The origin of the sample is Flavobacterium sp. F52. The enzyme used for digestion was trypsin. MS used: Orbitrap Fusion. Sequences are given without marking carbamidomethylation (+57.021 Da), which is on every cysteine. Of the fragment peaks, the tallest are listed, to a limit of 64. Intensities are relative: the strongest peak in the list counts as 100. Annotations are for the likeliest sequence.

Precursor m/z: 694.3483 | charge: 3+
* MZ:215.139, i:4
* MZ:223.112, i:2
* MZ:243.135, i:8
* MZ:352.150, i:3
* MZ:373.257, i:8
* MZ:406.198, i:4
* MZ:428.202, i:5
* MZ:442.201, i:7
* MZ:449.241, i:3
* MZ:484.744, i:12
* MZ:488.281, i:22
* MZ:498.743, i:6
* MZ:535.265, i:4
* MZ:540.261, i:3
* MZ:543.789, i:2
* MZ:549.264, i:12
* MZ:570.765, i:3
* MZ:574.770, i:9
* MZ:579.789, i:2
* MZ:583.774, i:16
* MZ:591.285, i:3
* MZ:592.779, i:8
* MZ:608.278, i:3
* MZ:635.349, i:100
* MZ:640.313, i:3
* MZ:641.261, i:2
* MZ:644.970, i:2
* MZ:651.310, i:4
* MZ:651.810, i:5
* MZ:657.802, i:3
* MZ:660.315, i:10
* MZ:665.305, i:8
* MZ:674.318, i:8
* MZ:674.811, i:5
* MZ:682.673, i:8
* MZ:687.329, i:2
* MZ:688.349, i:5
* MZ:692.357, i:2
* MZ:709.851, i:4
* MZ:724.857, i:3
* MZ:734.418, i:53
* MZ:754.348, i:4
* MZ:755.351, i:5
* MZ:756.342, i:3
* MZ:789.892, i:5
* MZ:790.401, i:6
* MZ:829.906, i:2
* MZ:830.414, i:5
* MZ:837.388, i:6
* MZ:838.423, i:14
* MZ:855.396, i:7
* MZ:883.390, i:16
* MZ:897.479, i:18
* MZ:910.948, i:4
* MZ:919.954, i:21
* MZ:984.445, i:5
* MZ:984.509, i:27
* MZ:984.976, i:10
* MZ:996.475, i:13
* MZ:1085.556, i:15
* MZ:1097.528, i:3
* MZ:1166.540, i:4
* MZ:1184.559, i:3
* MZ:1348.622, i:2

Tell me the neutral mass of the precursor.
Result 2080.023 Da; calc: (m/z − 1.00728) × 3.

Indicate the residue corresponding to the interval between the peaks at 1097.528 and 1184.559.
A difference of 87.031 is observed; it matches serine (S), residue mass 87.032.

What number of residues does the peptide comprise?
17 residues long.

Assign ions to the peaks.
y3 +VVR at 373.257 | y4 +D at 488.281 | y5 +F at 635.349 | y6 +V at 734.418 | y7 +Y at 897.479 | y7(2+) at 449.241 | y8 +S at 984.509 | y9 +T at 1085.556 | y13(2+) at 789.892 | y14(2+) +P at 838.423 | y15(2+) +Y at 919.954 | b2 +LE at 243.135 | b3 +Y at 406.198 | b5 +PH at 640.313 | b7 +DQ at 883.390 | b7(2+) at 442.201 | b8 +I at 996.475 | b8(2+) at 498.743 | b9 +T at 1097.528 | b9(2+) at 549.264 | b10 +S at 1184.559 | b10(2+) at 592.779 | b11(2+) +Y at 674.318 | y14-NH3(2+) at 829.906 | y15-H2O(2+) at 910.948 | b9-H2O(2+) at 540.261 | b10-H2O at 1166.540 | b10-H2O(2+) at 583.774 | b11-H2O(2+) at 665.305 | a2 at 215.139 | a7 at 855.396 | precursor-H2O(3+) at 688.349 | internal TSY at 352.150 | internal PHDQI at 591.285 | y14-NH3(2+) M+1 at 830.414

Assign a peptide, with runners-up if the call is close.
LEYPHDQITSYVFDVVR (firm, 99%)

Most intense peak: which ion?
The identity of the m/z 635.349 peak is y5: the last 5 residues (FDVVR), charge 1+.

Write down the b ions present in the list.
b2, b3, b5, b7, b8, b9, b10 and b11.